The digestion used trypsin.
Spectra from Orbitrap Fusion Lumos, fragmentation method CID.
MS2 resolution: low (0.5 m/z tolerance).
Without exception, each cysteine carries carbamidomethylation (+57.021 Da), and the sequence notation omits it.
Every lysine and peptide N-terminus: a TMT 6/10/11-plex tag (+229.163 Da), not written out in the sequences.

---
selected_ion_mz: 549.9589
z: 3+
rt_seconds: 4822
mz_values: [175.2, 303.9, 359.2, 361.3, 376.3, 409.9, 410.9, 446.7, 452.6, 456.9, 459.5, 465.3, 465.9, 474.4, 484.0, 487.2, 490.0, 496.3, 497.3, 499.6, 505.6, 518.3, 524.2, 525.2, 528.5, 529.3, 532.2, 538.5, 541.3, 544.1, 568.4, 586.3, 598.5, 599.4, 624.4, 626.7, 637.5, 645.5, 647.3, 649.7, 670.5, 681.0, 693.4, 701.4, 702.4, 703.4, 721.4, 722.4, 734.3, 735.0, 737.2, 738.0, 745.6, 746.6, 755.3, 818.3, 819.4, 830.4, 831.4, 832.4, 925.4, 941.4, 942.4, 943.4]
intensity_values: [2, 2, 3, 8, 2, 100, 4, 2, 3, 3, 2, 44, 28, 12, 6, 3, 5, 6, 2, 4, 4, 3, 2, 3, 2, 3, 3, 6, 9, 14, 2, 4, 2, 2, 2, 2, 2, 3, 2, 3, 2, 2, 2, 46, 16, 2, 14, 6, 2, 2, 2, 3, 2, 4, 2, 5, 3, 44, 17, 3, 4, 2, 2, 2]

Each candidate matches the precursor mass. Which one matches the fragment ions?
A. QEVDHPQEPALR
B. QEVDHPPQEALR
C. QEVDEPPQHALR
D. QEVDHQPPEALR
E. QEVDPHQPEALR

Select C (QEVDEPPQHALR).

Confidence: high, 99%
Assigned peaks: 359.2 y3 +ALR, 496.3 y4 +H, 721.4 y6 +PQ, 361.3 y6++, 818.3 y7 +P, 409.9 y7++, 474.4 y8++ +E, 487.2 b2 +QE, 586.3 b3 +V, 701.4 b4 +D, 830.4 b5 +E, 465.3 y8-H2O++, 544.1 prec-H2O+++, 497.3 y4 M+1, 702.4 b4 M+1, 722.4 y6 M+1, 819.4 y7 M+1, 831.4 b5 M+1